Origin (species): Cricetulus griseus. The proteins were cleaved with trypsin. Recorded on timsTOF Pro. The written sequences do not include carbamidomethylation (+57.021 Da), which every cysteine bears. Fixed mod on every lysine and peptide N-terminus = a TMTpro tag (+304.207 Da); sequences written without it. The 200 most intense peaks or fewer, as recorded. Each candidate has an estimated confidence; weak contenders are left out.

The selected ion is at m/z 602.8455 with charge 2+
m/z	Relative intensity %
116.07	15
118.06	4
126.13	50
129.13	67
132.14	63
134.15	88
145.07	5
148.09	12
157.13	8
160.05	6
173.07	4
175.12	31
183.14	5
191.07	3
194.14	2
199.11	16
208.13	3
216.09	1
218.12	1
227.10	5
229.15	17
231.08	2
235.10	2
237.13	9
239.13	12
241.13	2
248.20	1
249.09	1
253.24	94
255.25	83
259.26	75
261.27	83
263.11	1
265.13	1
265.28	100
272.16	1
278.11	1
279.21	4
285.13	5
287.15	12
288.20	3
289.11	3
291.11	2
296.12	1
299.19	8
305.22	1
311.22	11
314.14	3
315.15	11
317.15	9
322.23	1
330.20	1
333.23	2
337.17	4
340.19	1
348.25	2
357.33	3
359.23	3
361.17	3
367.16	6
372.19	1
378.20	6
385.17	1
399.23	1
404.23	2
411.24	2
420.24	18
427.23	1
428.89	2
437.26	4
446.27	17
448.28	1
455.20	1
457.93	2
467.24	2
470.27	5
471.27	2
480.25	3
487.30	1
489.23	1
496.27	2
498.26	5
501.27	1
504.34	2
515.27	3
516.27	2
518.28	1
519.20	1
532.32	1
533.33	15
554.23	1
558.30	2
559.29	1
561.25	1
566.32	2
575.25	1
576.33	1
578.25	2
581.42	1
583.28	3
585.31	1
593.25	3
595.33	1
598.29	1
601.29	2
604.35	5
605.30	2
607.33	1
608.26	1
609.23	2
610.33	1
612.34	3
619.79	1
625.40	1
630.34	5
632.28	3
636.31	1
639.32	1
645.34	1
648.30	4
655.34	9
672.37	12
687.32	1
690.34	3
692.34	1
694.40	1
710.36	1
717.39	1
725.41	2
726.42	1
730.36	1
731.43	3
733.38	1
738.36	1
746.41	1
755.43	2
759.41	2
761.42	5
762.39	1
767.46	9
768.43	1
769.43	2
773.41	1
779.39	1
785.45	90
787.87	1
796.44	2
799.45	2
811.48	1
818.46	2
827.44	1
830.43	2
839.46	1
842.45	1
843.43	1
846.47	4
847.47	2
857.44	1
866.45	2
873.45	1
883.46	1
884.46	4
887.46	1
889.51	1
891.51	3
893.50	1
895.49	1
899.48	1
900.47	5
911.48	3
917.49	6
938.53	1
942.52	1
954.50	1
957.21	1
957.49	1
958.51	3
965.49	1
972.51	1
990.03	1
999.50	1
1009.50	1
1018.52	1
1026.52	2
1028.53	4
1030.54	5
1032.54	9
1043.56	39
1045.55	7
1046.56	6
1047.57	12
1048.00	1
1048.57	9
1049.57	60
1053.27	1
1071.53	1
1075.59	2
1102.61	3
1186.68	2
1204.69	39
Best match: DLPESALR
How sure: 98%
Monoisotopic mass: 1203.6784 Da; Share of listed intensity explained: 34%; Bond coverage: 6 of 7; Neutral mass: 1203.676 Da; Order not fixed by the main ion series: P3-E4
Matched peaks:
mz,ion
126.13,reporter
129.13,reporter
132.14,reporter
134.15,reporter
175.12,y_1
288.20,y_2
420.24,b_1
446.27,y_4
533.33,b_2
655.34,y_6-NH3
672.37,y_6
759.41,b_4
768.43,y_7-NH3
785.45,y_7
818.46,a_5
846.47,b_5
847.47,b_5 isotope
899.48,b_6-H2O
917.49,b_6
1204.69,parent